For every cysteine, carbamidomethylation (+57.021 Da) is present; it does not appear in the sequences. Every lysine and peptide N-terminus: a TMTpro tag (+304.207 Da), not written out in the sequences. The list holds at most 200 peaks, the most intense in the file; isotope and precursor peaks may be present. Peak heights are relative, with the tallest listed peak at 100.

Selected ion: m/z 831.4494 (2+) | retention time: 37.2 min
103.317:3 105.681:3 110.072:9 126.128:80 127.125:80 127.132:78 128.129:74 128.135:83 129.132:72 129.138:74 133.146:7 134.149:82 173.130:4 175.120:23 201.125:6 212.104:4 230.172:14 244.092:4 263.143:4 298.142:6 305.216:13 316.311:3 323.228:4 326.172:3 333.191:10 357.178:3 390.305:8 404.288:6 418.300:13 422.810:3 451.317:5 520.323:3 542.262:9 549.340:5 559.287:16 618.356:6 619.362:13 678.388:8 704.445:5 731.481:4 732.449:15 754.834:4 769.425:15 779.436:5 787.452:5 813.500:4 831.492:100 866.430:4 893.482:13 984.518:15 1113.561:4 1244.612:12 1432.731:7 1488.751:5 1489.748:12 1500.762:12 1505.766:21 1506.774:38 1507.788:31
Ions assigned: 175.120 -> y1, 333.191 -> y3, 559.287 -> y5, 769.425 -> y7, 984.518 -> y9, 1113.561 -> y10, 1244.612 -> y11, 418.300 -> b1, 549.340 -> b2, 678.388 -> b3, 779.436 -> b4, 893.482 -> b5, 542.262 -> y5-NH3, 390.305 -> a1, 298.142 -> internal PEA, 305.216 -> tag ion, 126.128 -> reporter ion, 127.125 -> reporter ion, 127.132 -> reporter ion, 128.129 -> reporter ion, 128.135 -> reporter ion, 129.132 -> reporter ion, 129.138 -> reporter ion, 133.146 -> reporter ion, 134.149 -> reporter ion
Putative peptide: LMETNPIPEASR
Reliability: confident, 99%
Other possibilities: none close
Modifications: only the fixed ones; Precursor mass error: +3.8 ppm; Explained intensity: 69%; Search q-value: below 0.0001; Source protein: Potassium voltage-gated channel subfamily B member 1 (Kcnb1, Q03717); Protein positions: 637-648; Residues whose order the peaks leave open: P6-I7, P8-E9, A10-S11

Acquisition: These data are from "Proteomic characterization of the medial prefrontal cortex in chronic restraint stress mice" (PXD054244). The analysed material came from Mus musculus. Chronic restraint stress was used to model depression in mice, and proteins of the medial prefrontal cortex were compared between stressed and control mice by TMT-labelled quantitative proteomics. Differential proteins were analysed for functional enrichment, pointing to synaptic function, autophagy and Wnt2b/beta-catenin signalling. For digestion, trypsin was used. Instrument | Orbitrap Fusion Lumos.